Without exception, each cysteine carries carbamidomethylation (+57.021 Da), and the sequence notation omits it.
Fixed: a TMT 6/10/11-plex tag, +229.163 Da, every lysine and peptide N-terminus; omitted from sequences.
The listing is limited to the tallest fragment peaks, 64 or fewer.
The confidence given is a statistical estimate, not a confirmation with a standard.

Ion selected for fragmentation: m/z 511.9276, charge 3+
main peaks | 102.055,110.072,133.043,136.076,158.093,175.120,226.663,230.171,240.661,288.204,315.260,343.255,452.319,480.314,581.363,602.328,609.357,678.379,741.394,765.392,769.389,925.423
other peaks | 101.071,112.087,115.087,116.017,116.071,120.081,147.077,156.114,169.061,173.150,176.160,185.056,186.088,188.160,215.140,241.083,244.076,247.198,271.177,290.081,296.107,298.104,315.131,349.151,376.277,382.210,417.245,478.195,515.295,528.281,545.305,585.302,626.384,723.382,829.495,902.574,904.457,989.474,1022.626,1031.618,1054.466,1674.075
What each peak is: 101.071 imm(Q), 102.055 imm(E), 110.072 imm(H), 112.087 imm(R-NH3), 133.043 imm(C(cam)), 136.076 imm(Y), 158.093 y1-NH3, 175.120 y1, 186.088 int. GQ, 230.171 intact tag, 240.661 b2++, 271.177 y2-NH3, 288.204 y2, 290.081 int. EC, 315.131 int. GQE, 315.260 a1, 343.255 b1, 349.151 int. YGQ, 417.245 y3, 452.319 a2, 478.195 int. YGQE, 480.314 b2, 528.281 y4-NH3, 545.305 y4, 581.363 a3, 585.302 y5-NH3, 602.328 y5, 609.357 b3, 741.394 a4, 765.392 y6, 769.389 b4, 925.423 y7, 989.474 b6, 1054.466 y8
Peptide call: LHECYGQEIR (confident)
Calculated monoisotopic mass: 1532.7609 Da | Mass error: +0.1 ppm | Cleavages seen: 9 of 9 | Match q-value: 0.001 | Order not fixed by the main ion series: none

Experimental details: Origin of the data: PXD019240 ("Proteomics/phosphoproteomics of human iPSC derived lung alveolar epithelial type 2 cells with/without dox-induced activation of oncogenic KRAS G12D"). The sample originates from Homo sapiens. Conditions of this sample: strain: iPSC line with NKX2-1 GFP and SFTPC tdTomato reporters; material: iPSC-derived alveolar epithelial type 2 cells; genotype: doxycycline-inducible KRAS G12D in AAVS1; extract: whole proteome; tmt mix: doxycycline vs vehicle. Peptides were generated by digestion with trypsin. Spectra from Q Exactive HF-X. Fragment m/z values are singly charged equivalents where a charge could be assigned, and as recorded otherwise.